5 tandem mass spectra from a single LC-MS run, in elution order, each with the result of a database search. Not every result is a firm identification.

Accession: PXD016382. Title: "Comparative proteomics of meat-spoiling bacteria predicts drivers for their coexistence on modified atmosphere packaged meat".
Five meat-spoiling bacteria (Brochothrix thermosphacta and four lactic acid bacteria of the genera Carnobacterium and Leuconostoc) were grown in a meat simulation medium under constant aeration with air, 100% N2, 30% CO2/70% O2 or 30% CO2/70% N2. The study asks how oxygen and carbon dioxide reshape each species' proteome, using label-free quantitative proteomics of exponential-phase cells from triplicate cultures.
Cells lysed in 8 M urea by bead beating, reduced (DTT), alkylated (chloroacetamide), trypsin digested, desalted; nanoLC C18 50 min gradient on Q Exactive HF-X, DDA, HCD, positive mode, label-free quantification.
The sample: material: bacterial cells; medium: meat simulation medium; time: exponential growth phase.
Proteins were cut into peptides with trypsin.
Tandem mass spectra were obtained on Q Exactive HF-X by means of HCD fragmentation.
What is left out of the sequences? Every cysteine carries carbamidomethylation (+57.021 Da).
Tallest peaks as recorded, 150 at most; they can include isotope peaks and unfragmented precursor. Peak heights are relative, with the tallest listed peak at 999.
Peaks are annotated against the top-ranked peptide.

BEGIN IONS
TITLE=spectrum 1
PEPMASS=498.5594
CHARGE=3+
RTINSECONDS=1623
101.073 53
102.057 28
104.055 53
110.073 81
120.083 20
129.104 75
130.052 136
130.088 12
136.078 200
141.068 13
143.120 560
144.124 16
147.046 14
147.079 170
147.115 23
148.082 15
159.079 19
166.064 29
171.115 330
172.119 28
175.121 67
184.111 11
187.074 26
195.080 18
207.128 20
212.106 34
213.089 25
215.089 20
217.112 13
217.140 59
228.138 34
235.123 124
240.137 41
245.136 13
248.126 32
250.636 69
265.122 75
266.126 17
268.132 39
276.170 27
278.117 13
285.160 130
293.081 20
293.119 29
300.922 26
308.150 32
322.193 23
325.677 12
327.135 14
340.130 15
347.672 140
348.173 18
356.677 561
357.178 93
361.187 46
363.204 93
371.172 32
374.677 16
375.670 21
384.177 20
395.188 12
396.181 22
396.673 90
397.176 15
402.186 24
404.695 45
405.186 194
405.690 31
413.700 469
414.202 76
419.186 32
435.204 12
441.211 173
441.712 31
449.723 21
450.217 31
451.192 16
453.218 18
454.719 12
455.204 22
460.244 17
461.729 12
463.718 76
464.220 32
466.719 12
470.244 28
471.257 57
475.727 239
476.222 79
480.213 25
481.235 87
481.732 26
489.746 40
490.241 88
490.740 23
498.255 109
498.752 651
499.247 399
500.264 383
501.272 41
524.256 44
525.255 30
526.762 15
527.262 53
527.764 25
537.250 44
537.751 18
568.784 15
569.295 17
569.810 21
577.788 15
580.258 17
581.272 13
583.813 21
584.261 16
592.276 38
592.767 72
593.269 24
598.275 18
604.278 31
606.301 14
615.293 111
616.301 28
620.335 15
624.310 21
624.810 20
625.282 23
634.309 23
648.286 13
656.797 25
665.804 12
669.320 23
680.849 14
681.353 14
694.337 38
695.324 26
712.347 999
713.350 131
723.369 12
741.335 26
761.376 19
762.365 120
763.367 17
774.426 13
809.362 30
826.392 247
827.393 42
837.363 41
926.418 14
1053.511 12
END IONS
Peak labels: 175.121 [y1 +R], 361.187 [y3 +GE], 604.278 [y5 +QN[Deamidated]], 741.335 [y6 +H], 371.172 [y6(2+)], 435.204 [y7(2+) +Q], 926.418 [y8 +G], 463.718 [y8(2+)], 537.250 [y9(2+) +F], 665.804 [y11(2+) +EQ], 293.119 [b2 +YE], 455.204 [y8-17(2+)], 592.276 [y10-18(2+)], 592.767 [y10-17(2+)], 656.797 [y11-18(2+)], 265.122 [a2], 101.073 [imm Q], 102.057 [imm E], 110.073 [imm H], 120.083 [imm F], 136.078 [imm Y], 266.126 [a2 isotope], 464.220 [y8(2+) isotope], 537.751 [y9(2+) isotope], 593.269 [y10-17(2+) isotope]
Best match: YEQFGQHQN[Deamidated]GER (possible)

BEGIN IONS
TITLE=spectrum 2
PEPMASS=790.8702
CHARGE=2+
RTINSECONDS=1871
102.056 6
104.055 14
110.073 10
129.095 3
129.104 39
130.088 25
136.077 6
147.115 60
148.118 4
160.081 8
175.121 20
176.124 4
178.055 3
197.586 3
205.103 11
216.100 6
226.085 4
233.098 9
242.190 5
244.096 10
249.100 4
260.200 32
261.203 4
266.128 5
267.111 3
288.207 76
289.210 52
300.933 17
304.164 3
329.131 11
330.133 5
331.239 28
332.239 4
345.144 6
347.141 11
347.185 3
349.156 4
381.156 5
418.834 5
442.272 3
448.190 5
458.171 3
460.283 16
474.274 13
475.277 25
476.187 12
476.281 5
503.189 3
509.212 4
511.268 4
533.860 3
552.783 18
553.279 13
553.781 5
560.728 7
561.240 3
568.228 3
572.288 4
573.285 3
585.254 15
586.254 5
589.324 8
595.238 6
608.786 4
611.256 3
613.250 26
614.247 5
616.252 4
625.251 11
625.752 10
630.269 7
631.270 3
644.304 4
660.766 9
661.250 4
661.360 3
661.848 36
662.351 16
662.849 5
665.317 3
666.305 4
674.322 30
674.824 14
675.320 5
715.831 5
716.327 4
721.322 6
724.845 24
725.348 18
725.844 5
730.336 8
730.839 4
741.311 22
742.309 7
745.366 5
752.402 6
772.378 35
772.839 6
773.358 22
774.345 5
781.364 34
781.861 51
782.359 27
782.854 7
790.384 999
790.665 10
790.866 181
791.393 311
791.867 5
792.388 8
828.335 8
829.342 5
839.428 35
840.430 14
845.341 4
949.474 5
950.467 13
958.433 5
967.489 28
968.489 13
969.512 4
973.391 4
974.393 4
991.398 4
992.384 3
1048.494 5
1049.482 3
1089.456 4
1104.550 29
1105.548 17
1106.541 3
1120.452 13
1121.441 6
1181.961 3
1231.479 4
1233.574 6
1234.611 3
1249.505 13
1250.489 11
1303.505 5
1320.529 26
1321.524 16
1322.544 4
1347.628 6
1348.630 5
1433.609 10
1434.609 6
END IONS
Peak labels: 147.115 [y1 +K], 260.200 [y2 +L], 331.239 [y3 +A], 460.283 [y4 +E], 589.324 [y5 +E], 752.402 [y6 +Y], 839.428 [y7 +S], 967.489 [y8 +Q], 1104.550 [y9 +H], 552.783 [y9(2+)], 1233.574 [y10 +E], 1347.628 [y11 +N], 674.322 [y11(2+)], 724.845 [y12(2+) +T], 233.098 [b2 +MT], 347.141 [b3 +N], 476.187 [b4 +E], 613.250 [b5 +H], 741.311 [b6 +Q], 828.335 [b7 +S], 991.398 [b8 +Y], 1120.452 [b9 +E], 560.728 [b9(2+)], 1249.505 [b10 +E], 625.251 [b10(2+)], 1320.529 [b11 +A], 660.766 [b11(2+)], 1433.609 [b12 +L], 129.104 [y1-18], 130.088 [y1-17], 242.190 [y2-18], 442.272 [y4-18], 572.288 [y5-17], 949.474 [y8-18], 950.467 [y8-17], 608.786 [y10-17(2+)], 665.317 [y11-18(2+)], 715.831 [y12-18(2+)], 329.131 [b3-18], 458.171 [b4-18], 595.238 [b5-18], 973.391 [b8-18], 1231.479 [b10-18], 616.252 [b10-18(2+)], 1303.505 [b11-17], 205.103 [a2], 448.190 [a4], 585.254 [a5], 781.364 [prec-18(2+)], 781.861 [prec-17(2+)], 216.100 [TN internal], 226.085 [NE-18 internal], 244.096 [NE internal], 249.100 [EH-18 internal], 266.128 [HQ internal], 267.111 [EH internal], 330.133 [EEA internal], 345.144 [TNE internal], 381.156 [NEH internal], 102.056 [imm E], 104.055 [imm M], 110.073 [imm H], 136.077 [imm Y], 148.118 [y1 isotope], 261.203 [y2 isotope], 332.239 [y3 isotope], 586.254 [a5 isotope], 625.752 [b10(2+) isotope], 674.824 [y11(2+) isotope], 675.320 [y11(2+) 2nd isotope], 716.327 [y12-18(2+) isotope], 725.348 [y12(2+) isotope], 725.844 [y12(2+) 2nd isotope], 742.309 [b6 isotope], 782.359 [prec-17(2+) isotope], 829.342 [b7 isotope], 840.430 [y7 isotope], 968.489 [y8 isotope], 974.393 [b8-18 isotope], 1105.548 [y9 isotope], 1321.524 [b11 isotope], 1348.630 [y11 isotope], 1434.609 [b12 isotope]
Best match: MTNEHQSYEEALK isolated at M+1 (confident)
Modifications: none

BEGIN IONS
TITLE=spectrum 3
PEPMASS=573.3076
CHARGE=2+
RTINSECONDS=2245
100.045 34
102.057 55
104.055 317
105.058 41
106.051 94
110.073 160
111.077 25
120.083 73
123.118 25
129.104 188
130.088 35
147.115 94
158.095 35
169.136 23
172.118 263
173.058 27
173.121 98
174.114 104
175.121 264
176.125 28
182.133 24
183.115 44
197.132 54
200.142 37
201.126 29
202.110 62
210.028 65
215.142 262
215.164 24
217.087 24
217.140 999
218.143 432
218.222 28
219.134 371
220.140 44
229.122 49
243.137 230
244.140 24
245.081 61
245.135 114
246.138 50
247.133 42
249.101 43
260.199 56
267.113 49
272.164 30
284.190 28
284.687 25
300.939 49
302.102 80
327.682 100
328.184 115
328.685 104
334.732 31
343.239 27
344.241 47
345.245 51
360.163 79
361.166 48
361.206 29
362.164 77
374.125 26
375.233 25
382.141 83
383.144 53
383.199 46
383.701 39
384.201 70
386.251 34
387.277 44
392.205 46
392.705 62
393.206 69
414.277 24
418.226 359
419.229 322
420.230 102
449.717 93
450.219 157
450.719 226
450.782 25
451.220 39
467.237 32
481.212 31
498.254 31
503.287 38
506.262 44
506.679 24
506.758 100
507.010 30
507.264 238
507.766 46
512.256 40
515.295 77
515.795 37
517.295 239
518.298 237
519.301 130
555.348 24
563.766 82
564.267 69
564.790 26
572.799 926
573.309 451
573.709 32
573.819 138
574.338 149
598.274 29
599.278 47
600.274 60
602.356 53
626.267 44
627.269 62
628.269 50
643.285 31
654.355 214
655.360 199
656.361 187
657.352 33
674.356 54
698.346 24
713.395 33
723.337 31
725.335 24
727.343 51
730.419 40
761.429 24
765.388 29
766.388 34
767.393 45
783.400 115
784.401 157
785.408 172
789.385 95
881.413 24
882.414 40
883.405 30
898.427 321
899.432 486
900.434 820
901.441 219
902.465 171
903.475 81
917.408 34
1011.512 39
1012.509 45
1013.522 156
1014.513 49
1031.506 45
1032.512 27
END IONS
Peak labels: 147.115 [y1 +K], 260.199 [y2 +L], 375.233 [y3 +D], 674.356 [y6 +NNA], 789.385 [y7 +D], 902.465 [y8 +I], 1031.506 [y9 +E], 243.137 [b2 +IE], 129.104 [y1-18], 130.088 [y1-17], 215.142 [a2], 102.057 [imm E], 244.140 [b2 isotope], 903.475 [y8 isotope], 1032.512 [y9 isotope]
Best match: IEIDNNADLK isolated at M+1 (probable)
Modifications: none

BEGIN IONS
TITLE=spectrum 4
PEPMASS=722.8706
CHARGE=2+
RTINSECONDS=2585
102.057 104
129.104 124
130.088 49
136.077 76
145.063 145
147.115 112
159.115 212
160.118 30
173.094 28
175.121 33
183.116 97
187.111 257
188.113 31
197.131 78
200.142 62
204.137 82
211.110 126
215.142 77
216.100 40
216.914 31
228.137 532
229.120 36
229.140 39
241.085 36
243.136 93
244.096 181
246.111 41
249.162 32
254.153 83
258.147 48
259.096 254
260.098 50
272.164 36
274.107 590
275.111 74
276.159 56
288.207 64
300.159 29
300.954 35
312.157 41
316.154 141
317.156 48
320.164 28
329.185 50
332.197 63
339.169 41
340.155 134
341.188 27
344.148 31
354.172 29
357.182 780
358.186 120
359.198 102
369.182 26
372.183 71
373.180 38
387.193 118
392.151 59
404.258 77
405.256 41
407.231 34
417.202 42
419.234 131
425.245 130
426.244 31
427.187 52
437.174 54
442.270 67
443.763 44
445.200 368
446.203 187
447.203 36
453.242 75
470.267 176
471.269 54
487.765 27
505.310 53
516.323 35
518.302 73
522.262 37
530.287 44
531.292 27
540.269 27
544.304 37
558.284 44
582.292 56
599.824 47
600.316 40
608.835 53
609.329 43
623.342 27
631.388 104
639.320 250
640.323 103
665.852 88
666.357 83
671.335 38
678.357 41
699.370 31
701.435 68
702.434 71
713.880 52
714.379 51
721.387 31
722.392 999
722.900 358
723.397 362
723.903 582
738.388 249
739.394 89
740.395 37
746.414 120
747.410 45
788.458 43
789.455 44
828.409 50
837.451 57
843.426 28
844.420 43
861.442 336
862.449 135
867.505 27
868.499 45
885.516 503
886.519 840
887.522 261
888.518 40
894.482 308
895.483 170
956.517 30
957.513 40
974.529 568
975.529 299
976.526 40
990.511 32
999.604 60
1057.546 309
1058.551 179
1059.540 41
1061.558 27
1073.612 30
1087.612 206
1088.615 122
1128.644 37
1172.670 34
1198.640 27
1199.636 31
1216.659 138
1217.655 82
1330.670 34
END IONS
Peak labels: 147.115 [y1 +K], 204.137 [y2 +G], 332.197 [y4 +GA], 582.292 [y6 +YS], 639.320 [y7 +G], 320.164 [y7(2+)], 738.388 [y8 +V], 837.451 [y9 +V], 419.234 [y9(2+)], 894.482 [y10 +G], 1057.546 [y11 +Y], 145.063 [b2 +SG], 274.107 [b3 +E], 387.193 [b4 +I], 129.104 [y1-18], 130.088 [y1-17], 187.111 [y2-17], 258.147 [y3-17], 369.182 [b4-18], 246.111 [a3], 359.198 [a4], 216.100 [SGA internal], 300.159 [GEI internal], 102.057 [imm E], 136.077 [imm Y], 188.113 [y2-17 isotope], 275.111 [b3 isotope], 640.323 [y7 isotope], 739.394 [y8 isotope], 740.395 [y8 2nd isotope], 895.483 [y10 isotope], 1058.551 [y11 isotope]
Best match: SGEIYGVVGYSGAGK isolated at M+1 (confident)
Modifications: none

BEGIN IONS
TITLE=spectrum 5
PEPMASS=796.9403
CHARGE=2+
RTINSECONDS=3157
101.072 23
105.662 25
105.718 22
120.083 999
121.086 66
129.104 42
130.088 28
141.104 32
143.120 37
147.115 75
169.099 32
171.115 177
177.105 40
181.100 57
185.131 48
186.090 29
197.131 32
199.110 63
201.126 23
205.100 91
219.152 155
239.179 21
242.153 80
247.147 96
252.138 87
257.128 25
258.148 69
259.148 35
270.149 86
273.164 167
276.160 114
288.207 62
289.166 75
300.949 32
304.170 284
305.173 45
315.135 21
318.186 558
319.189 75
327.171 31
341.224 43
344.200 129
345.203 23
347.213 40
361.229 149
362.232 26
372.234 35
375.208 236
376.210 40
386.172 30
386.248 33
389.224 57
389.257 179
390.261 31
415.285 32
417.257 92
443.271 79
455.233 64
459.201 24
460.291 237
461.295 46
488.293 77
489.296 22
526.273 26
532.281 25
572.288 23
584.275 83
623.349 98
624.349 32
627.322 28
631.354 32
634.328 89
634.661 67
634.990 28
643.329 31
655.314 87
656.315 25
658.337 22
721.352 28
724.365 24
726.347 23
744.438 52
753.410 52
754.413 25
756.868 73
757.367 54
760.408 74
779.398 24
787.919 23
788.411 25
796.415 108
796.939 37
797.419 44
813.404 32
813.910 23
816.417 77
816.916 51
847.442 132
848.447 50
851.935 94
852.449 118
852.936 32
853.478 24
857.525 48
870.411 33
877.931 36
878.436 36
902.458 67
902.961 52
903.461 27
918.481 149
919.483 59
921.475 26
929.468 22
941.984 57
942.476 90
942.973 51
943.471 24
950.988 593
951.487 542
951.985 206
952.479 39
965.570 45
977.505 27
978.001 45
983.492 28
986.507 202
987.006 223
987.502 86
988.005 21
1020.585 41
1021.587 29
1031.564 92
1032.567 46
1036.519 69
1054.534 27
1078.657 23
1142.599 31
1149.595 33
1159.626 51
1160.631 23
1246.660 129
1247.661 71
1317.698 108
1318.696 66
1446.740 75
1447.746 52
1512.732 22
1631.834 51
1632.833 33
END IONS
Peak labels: -
Best match: none found